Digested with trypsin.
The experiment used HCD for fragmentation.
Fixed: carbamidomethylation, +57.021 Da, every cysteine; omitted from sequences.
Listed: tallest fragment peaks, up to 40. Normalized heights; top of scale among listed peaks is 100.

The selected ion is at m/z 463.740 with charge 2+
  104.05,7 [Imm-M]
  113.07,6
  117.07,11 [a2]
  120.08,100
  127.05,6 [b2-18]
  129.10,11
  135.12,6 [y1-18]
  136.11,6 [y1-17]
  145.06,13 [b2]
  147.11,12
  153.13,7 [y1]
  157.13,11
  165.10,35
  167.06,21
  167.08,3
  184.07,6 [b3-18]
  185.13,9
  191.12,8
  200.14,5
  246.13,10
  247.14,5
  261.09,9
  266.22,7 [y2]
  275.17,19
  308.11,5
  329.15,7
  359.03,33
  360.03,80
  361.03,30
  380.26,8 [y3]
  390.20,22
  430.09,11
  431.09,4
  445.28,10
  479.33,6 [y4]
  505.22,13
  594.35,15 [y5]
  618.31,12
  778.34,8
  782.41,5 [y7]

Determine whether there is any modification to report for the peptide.
Yes, the peptide bears a heavy SILAC label on K9.

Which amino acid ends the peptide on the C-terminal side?
K, that is, lysine.

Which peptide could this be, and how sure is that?
GSGMDVNLK[Label:13C(6)] [0.99]

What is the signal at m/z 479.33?
mz=479.33; ion=y4; description=the last 4 residues (VNLK), charge 1+